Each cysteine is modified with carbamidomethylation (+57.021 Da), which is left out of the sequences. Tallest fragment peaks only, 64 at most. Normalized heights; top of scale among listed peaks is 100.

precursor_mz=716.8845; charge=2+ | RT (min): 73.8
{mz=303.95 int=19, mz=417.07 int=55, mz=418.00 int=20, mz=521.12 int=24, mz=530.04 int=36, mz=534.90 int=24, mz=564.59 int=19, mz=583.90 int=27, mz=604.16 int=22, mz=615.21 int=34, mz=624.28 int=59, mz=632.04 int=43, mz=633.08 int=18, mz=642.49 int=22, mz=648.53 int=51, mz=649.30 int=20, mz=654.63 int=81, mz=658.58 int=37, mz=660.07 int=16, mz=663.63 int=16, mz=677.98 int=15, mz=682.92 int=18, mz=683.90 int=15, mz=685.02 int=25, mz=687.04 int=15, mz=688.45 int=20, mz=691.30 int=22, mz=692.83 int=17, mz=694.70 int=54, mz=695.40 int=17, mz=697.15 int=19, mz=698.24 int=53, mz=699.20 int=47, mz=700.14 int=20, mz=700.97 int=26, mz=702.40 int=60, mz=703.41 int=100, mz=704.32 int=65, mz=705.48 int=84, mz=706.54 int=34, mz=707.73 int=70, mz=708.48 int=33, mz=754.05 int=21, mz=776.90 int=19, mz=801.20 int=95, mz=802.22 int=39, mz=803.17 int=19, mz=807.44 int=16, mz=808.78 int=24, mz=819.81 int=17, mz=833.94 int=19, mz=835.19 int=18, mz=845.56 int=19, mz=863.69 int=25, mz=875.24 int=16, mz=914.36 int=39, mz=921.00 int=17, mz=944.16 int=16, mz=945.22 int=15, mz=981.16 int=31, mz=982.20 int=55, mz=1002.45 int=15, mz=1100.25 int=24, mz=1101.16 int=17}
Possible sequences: {"ANM[Oxidation]WLGTLLLER": "toss-up, 50%", "ANM[Oxidation]WLGTLLIER": "toss-up, 50%"}
Precursor neutral mass: 1431.754 Da
Interpreted peaks for the first candidate:
m/z 801.20: y7
m/z 707.73: parent-H2O²⁺
m/z 624.28: y10²⁺
m/z 417.07: y3
m/z 632.04: b5
m/z 802.22: y7 M+1
m/z 914.36: y8
m/z 530.04: y4
m/z 604.16: a5
m/z 418.00: y3 M+1
m/z 303.95: y2
m/z 633.08: b5 M+1
m/z 875.24: a8

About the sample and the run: Digested with trypsin. Fragmentation used: CID. MS2 resolution: low (0.5 m/z tolerance).